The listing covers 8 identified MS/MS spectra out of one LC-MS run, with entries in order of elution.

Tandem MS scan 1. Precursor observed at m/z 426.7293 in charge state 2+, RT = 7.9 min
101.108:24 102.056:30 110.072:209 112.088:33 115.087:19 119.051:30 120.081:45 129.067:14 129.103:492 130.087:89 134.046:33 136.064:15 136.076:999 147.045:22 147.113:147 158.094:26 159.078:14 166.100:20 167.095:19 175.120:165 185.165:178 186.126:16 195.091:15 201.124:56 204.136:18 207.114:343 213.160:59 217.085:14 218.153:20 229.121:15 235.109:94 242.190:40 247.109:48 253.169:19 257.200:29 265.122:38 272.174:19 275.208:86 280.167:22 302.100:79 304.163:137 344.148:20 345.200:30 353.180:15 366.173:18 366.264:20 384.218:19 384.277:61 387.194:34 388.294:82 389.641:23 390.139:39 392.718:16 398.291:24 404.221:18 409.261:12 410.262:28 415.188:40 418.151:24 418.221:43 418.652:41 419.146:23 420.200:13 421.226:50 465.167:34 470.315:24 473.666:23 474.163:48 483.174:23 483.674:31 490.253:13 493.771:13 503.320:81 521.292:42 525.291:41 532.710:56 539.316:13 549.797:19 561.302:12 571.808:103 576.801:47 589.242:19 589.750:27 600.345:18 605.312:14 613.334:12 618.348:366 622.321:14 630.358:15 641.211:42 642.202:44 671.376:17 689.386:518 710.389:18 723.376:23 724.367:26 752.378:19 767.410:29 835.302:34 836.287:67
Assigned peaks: y1 at 147.113, y2 at 275.208, y3 at 388.294, y4 at 503.320, y5 at 618.348, y6 at 689.386, y6 2+ at 345.200, b2 at 235.109, b4 at 465.167, y1-H2O at 129.103, y1-NH3 at 130.087, y2-H2O at 257.200, y6-H2O at 671.376, a2 at 207.114, internal DL-CO at 201.124, internal DL at 229.121, internal LK at 242.190, internal ADD at 302.100, internal DDL at 344.148, internal ADDL at 415.188, immonium K at 101.108, immonium Y at 136.076
Suggested sequence: YADDLKK [99%]
Formula: C38H61N9O13
Bonds covered: 6 of 6
From protein: Anaerobic Ribonucleoside-triphosphate reductase (nrdD, Q6M0P2)
Residues: 586-592

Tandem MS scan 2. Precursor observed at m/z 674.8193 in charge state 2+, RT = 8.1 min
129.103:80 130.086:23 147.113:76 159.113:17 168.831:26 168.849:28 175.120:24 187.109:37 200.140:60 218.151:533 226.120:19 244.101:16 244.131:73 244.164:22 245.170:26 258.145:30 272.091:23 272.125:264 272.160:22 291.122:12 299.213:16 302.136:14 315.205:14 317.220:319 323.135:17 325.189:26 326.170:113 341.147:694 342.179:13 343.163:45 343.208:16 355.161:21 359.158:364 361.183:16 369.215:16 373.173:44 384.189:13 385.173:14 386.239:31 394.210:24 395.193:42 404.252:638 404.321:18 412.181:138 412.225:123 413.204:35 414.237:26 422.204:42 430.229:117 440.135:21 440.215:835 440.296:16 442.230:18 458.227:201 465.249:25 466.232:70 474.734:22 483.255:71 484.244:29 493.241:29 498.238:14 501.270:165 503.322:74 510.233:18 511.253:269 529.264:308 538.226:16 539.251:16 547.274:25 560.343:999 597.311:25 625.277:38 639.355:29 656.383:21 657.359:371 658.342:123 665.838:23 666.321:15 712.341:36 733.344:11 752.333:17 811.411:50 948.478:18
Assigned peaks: y1 at 175.120, y3 at 361.183, y4 at 498.238, y5 at 597.311, y6 at 712.341, y7 at 811.411, y8 at 948.478, y8 2+ at 474.734, y9 2+ at 539.251, y11 2+ at 625.277, b3 at 272.125, b5 at 538.226, b7 at 752.333, y8-NH3 2+ at 466.232, a2 at 129.103, a3 at 244.131, a5 at 510.233
Suggested sequence: VGDEHVDVHGER [90%]
Formula: C55H85N19O21
Bonds covered: 9 of 11
From protein: Mercuric reductase, putative (DVU_1037, Q72D92)
Residues: 251-262

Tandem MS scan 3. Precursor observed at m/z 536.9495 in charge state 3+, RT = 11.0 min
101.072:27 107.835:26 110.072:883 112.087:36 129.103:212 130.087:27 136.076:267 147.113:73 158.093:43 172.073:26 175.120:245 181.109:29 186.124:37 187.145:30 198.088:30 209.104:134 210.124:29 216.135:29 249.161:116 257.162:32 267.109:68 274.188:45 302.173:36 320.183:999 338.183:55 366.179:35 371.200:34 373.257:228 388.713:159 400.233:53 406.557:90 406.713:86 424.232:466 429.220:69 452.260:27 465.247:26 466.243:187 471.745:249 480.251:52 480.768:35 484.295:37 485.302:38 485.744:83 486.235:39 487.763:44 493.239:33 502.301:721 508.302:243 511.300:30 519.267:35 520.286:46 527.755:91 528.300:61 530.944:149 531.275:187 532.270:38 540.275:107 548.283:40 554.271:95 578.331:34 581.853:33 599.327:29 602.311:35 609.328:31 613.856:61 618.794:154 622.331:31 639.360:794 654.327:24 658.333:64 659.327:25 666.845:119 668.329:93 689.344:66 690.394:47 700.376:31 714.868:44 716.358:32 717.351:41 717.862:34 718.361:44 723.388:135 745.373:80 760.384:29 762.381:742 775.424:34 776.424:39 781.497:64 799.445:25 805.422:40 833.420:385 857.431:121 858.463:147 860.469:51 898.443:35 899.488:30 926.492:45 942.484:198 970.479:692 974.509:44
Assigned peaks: y1 at 175.120, y2 at 274.188, y3 at 373.257, y4 at 502.301, y5 at 639.360, y5 2+ at 320.183, y6 at 776.424, y6 2+ at 388.713, y7 2+ at 424.232, y9 2+ at 531.275, y10 2+ at 609.328, y10 3+ at 406.557, y11 2+ at 666.845, y12 2+ at 723.388, b4 at 548.283, b6 at 762.381, b7 at 833.420, b8 at 970.479, b8 2+ at 485.744, b9 2+ at 554.271, b10 2+ at 618.794, b11 2+ at 668.329, b12 2+ at 717.862, y1-NH3 at 158.093, y2-NH3 at 257.162, y4-H2O at 484.295, y5-NH3 at 622.331, y11-NH3 2+ at 658.333, y12-NH3 2+ at 714.868, b11-H2O 2+ at 659.327, a2 at 249.161, a4 at 520.286, a7 at 805.422, a8 at 942.484, precursor-H2O 3+ at 530.944, internal AH-CO at 181.109, internal AH at 209.104, internal HE at 267.109, internal HEV at 366.179, internal HEVV at 465.247, internal DRVD at 486.235, immonium H at 110.072, immonium R-NH3 at 112.087, immonium Y at 136.076, b12 2+ iso1 at 718.361
Suggested sequence: YLDRVDAHHEVVR [99%]
Formula: C70H109N23O21
Bonds covered: 11 of 12
From protein: GTP cyclohydrolase 1 type 2 homolog (DVU_1456, Q72C28)
Residues: 73-85

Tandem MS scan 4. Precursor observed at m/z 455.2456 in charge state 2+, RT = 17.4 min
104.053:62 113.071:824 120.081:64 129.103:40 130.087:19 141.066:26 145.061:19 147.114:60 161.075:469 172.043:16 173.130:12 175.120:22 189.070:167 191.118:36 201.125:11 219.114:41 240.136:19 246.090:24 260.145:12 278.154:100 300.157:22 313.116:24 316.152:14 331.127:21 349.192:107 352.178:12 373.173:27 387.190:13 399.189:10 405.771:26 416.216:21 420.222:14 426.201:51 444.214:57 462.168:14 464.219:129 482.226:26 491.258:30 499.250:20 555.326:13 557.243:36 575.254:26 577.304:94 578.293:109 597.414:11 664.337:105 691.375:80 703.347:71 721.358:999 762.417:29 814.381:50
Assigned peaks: y1 at 175.120, y4 at 420.222, y5 at 491.258, y6 at 578.293, y7 at 691.375, y8 at 762.417, b2 at 219.114, b6 at 577.304, b7 at 664.337, a2 at 191.118, immonium F at 120.081
Suggested sequence: FALSASSAR [90%]
Formula: C39H64N12O13
Bonds covered: 8 of 8
From protein: Sensory/regulatory protein RpfC (DVU_0681, Q72E97)
Residues: 528-536
Looks chimeric with: GMGSIDAMK [z=2] - y1 at 147.114, b2 at 189.070, b3 at 246.090, y2 at 278.154, y3 at 349.192, y4 at 464.219, y7 at 721.358

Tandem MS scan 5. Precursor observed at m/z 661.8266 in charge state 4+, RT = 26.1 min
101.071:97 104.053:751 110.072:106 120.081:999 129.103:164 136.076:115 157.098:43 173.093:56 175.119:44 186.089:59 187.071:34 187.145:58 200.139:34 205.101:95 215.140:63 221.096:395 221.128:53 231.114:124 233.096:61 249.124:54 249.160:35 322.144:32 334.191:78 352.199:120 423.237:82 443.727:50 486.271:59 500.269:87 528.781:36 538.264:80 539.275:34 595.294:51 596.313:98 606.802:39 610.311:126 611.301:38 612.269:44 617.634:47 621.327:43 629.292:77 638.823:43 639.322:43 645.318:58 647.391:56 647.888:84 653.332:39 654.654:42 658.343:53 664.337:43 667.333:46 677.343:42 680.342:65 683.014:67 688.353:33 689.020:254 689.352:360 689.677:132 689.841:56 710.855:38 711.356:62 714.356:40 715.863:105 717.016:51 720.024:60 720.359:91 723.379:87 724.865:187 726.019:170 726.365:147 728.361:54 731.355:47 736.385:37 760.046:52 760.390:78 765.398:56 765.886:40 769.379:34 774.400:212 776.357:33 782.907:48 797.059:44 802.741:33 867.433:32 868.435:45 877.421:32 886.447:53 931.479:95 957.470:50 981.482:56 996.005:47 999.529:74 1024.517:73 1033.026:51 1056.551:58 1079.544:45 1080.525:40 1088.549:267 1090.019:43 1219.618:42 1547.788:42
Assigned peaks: y2 at 221.096, y3 at 322.144, b2 at 215.140, b3 at 352.199, b4 at 423.237, b5 at 538.264, b7 at 723.379, b8 at 886.447, b8 2+ at 443.727, b9 at 999.529, b9 2+ at 500.269, b10 at 1056.551, b10 2+ at 528.781, b11 at 1219.618, b11 2+ at 610.311, b12 2+ at 638.823, b13 2+ at 689.352, b14 2+ at 724.865, b15 at 1547.788, b15 2+ at 774.400, b18 2+ at 931.479, b18 3+ at 621.327, b19 2+ at 996.005, b19 3+ at 664.337, b20 2+ at 1024.517, b21 2+ at 1088.549, b3-H2O at 334.191, b8-H2O at 868.435, b13-H2O 2+ at 680.342, b14-H2O 2+ at 715.863, b15-H2O 2+ at 765.398, b15-NH3 2+ at 765.886, b21-H2O 2+ at 1079.544, a2 at 187.145, internal TA at 173.093, internal GQ at 186.089, internal AD at 187.071, internal KA at 200.139, internal TM-CO at 205.101, internal FT-CO at 221.128, internal FT-H2O at 231.114, internal TM at 233.096, internal FT at 249.124, immonium Q at 101.071, immonium M at 104.053, immonium H at 110.072, immonium F at 120.081, immonium Y at 136.076, b12 2+ iso1 at 639.322
Suggested sequence: ITHADGKYLGYGTAVKADEGQFTMA [99%]
Formula: C117H178N30O38S
Bonds covered: 19 of 24
From protein: Selenium-binding protein (MMP1302, Q6LXP7)
Residues: 57-81

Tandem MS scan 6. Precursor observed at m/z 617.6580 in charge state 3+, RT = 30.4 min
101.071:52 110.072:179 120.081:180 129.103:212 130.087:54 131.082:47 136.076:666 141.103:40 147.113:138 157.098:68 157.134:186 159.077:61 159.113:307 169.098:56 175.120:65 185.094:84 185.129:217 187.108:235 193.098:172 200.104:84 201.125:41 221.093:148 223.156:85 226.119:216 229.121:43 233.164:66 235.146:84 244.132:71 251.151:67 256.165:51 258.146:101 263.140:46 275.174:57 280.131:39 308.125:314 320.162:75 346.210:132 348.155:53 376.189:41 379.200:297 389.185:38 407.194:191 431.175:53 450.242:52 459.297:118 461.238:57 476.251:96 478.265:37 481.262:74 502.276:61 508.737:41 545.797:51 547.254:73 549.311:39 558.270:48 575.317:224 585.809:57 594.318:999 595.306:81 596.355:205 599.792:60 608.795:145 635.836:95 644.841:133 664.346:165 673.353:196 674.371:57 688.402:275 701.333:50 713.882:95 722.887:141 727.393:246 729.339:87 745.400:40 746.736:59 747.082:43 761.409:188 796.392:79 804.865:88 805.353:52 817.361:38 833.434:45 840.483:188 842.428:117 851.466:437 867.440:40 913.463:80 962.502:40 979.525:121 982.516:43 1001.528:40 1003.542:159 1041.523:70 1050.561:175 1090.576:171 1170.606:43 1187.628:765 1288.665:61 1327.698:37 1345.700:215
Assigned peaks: y1 at 147.113, y2 at 275.174, y3 at 346.210, y4 at 459.297, y5 at 596.355, y6 at 727.393, y7 at 840.483, y8 at 1003.542, y8 2+ at 502.276, y9 at 1090.576, y9 2+ at 545.797, y10 at 1187.628, y10 2+ at 594.318, y11 2+ at 644.841, y12 at 1345.700, y12 2+ at 673.353, y13 2+ at 722.887, b2 at 187.108, b3 at 244.132, b4 at 407.194, y1-H2O at 129.103, y1-NH3 at 130.087, y2-NH3 at 258.146, y10-NH3 at 1170.606, y10-NH3 2+ at 585.809, y11-H2O 2+ at 635.836, y12-H2O at 1327.698, y12-H2O 2+ at 664.346, y13-H2O 2+ at 713.882, y16-H2O 2+ at 867.440, b2-H2O at 169.098, b3-H2O at 226.119, b4-H2O at 389.185, a2 at 159.113, a4 at 379.200, internal GT-CO at 131.082, internal VG at 157.098, internal LA-CO at 157.134, internal GT at 159.077, internal PS at 185.094, internal LA at 185.129, internal GY-CO at 193.098, internal AQ at 200.104, internal GY at 221.093, internal HL-CO at 223.156, internal YV-CO at 235.146, internal HL at 251.151, internal YV at 263.140, internal SGY at 308.125, internal GYV at 320.162, internal PSY at 348.155, internal PSYL at 461.238, internal PSYLMH at 729.339, immonium Q at 101.071, immonium H at 110.072, immonium Y at 136.076
Suggested sequence: VSGYVGTPSYLMHLAQK [99%]
Formula: C84H131N21O24S
Bonds covered: 15 of 16
From protein: Phenylacetate-coenzyme A ligase, putative (DVU_3253, Q726B2)
Residues: 180-196

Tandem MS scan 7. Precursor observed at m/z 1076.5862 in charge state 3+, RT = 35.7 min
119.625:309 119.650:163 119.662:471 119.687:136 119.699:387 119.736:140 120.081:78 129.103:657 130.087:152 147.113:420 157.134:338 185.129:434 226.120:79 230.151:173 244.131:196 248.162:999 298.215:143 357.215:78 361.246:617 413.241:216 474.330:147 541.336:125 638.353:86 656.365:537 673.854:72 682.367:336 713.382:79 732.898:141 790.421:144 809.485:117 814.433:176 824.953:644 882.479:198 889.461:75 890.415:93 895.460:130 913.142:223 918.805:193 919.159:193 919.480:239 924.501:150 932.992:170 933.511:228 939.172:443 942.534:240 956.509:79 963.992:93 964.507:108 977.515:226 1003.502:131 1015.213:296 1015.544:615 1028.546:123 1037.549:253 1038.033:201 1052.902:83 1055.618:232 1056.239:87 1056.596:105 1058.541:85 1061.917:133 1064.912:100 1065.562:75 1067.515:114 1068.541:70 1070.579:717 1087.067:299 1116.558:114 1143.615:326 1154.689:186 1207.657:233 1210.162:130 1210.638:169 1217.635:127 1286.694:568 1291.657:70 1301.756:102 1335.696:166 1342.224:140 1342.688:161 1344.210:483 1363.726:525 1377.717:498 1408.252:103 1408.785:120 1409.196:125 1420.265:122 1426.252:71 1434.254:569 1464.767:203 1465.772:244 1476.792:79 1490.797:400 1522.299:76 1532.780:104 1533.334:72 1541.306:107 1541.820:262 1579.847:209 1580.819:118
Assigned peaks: y1 at 147.113, y2 at 248.162, y3 at 361.246, y4 at 474.330, y7 at 809.485, y8 at 924.501, y12 at 1363.726, y12 2+ at 682.367, y13 at 1464.767, y15 2+ at 824.953, y17 2+ at 963.992, y18 2+ at 1037.549, y19 2+ at 1087.067, y20 2+ at 1143.615, y21 2+ at 1207.657, y23 2+ at 1286.694, y24 2+ at 1344.210, y25 2+ at 1408.252, y26 2+ at 1465.772, y26 3+ at 977.515, y27 2+ at 1522.299, y27 3+ at 1015.213, y28 3+ at 1052.902, b2 at 185.129, b3 at 298.215, b4 at 413.241, b5 at 541.336, b6 at 656.365, b7 at 713.382, b8 at 814.433, b9 at 942.534, b10 at 1055.618, b11 at 1154.689, b12 at 1301.756, b13 2+ at 732.898, b14 at 1579.847, b14 2+ at 790.421, b16 2+ at 882.479, b17 2+ at 932.992, b23 2+ at 1291.657, b25 2+ at 1377.717, b26 2+ at 1434.254, b27 2+ at 1490.797, b28 2+ at 1541.306, y1-H2O at 129.103, y1-NH3 at 130.087, y2-H2O at 230.151, y12-NH3 2+ at 673.854, y24-NH3 2+ at 1335.696, b6-H2O at 638.353, b20-H2O 2+ at 1065.562, b28-NH3 2+ at 1532.780, a2 at 157.134, precursor-H2O 3+ at 1070.579, internal DK at 244.131, internal LDK at 357.215, immonium F at 120.081, y27 3+ iso1 at 1015.544, b28 2+ iso1 at 1541.820
Suggested sequence: ALLDKDGTKIVFYDALTPGERDYTAILTK [99%]
Formula: C147H235N35O46
Bonds covered: 23 of 28
From protein: Amino acid ABC transporter, periplasmic-binding protein (DVU_0712, Q72E67)
Residues: 184-212

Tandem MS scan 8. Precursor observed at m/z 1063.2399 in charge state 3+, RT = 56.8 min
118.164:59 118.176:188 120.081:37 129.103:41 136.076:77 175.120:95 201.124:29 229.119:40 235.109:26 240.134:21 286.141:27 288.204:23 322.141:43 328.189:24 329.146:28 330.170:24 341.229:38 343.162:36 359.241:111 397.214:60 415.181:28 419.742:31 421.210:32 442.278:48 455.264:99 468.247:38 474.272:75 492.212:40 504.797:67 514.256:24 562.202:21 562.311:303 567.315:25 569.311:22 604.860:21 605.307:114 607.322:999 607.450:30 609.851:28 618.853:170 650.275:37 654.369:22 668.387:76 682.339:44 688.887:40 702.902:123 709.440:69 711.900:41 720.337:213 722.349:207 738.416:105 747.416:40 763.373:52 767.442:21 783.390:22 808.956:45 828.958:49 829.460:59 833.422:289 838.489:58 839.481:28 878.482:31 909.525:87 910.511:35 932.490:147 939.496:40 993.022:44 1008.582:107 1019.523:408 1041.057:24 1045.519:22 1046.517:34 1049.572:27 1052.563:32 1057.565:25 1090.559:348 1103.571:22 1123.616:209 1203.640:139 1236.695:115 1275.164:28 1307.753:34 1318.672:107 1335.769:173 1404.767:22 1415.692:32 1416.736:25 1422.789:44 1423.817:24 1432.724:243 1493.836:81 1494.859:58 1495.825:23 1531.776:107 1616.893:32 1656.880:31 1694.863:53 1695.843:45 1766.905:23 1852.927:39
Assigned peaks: y1 at 175.120, y2 at 288.204, y3 at 359.241, y4 at 474.272, y5 at 605.307, y6 at 720.337, y7 at 833.422, y8 at 932.490, y9 at 1019.523, y10 at 1090.559, y11 at 1203.640, y12 at 1318.672, y13 at 1432.724, y14 at 1531.776, y15 at 1694.863, y17 at 1852.927, b3 at 341.229, b4 at 442.278, b7 at 709.440, b8 at 838.489, b8 2+ at 419.742, b9 at 909.525, b9 2+ at 455.264, b10 at 1008.582, b10 2+ at 504.797, b11 at 1123.616, b11 2+ at 562.311, b12 at 1236.695, b12 2+ at 618.853, b13 at 1335.769, b13 2+ at 668.387, b14 at 1422.789, b14 2+ at 711.900, b15 at 1493.836, b15 2+ at 747.416, b16 at 1656.880, b16 2+ at 828.958, b17 2+ at 878.482, b19 2+ at 993.022, b20 2+ at 1049.572, y4-NH3 2+ at 229.119, y13-NH3 at 1415.692, b12-H2O 2+ at 609.851, b14-H2O at 1404.767, b14-H2O 2+ at 702.902, b15-H2O 2+ at 738.416, b20-NH3 2+ at 1041.057, precursor-NH3 3+ at 1057.565, internal AY at 235.109, internal AVD at 286.141, internal SAY at 322.141, internal VDL at 328.189, internal VND at 329.146, internal NDL at 343.162, internal EAVD at 415.181, internal VSAY at 421.210, internal PGIEA at 468.247, internal YVND at 492.212, internal PGIEAV at 567.315, immonium Y at 136.076, b16 2+ iso1 at 829.460
Suggested sequence: ALRTPGIEAVDLVSAYVNDLASVLDMDAIR [99%]
Formula: C139H231N37O46S
Bonds covered: 25 of 29
From protein: Phosphoglucomutase, alpha-D-glucose phosphate-specific (pgm, Q72C56)
Residues: 197-226

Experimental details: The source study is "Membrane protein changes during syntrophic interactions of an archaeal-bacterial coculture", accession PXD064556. Species in the dataset: Nitratidesulfovibrio vulgaris str. Hildenborough and Methanococcus maripaludis S2. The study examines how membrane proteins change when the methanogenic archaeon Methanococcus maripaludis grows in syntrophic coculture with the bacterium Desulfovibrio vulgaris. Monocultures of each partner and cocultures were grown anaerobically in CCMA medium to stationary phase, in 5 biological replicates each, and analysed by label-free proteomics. Conditions of this sample: material: whole cells; medium: CCMA medium, anaerobic, 37 °C; time: stationary phase. The enzyme used for digestion was trypsin. Spectra were recorded on Orbitrap Exploris 480 using HCD fragmentation.